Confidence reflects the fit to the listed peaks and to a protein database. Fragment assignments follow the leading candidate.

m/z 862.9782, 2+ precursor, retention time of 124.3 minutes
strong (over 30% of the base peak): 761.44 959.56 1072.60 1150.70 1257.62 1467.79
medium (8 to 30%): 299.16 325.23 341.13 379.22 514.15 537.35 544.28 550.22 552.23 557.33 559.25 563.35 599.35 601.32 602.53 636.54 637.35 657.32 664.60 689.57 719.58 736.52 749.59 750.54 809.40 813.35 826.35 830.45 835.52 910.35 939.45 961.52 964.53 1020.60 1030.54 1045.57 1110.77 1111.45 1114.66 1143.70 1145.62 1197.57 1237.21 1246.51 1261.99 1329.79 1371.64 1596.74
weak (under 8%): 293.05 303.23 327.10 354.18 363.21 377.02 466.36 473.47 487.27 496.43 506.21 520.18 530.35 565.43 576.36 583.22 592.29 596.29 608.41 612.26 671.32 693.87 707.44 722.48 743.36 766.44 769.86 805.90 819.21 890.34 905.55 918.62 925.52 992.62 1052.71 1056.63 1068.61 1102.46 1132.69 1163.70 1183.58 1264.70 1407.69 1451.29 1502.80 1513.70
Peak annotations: y3 303.23, y6 544.28, y7 601.32, y8 761.44, y10 959.56, y11 1072.60, y12 1143.70, y13 1257.62, y15 1467.79, b7 766.44, b9 964.53, y8-H2O 743.36, b5-NH3 565.43, b11-H2O 1163.70
Rank 1: [+42.0106]-SKPLNALVVC[+57.0215]GPSGVGK 98%
Mods: acetylation on the N-terminus and carbamidomethylation on C10
Elemental formula: C75H129N21O23S
Precursor mass error: +7.4 ppm
Explained intensity: 30%
Backbone bonds with an ion: 9 of 16
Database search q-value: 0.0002
Order taken from the database: S1-K2, P3-L4, P12-G14, V15-K17

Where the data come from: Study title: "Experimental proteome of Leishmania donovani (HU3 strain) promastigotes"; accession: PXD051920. Material from Leishmania donovani was analysed. Deep proteome profiling of Leishmania donovani HU3 promastigotes used for proteogenomic re-annotation of the genome, including new protein-coding genes, N-terminal extensions and post-translational modifications. A single cultured sample was digested by different procedures (S-Trap or in-gel, trypsin or chymotrypsin) and analysed by LC-MS/MS; there are no experimental groups. The sample: strain: HU3; material: promastigote cells; time: mid-logarithmic growth phase; medium: RPMI with 10% fetal bovine serum and hemin. The proteins were cleaved with trypsin. These spectra were measured on LTQ Orbitrap Velos. Fragment masses are of low resolution, good to about 0.5 m/z.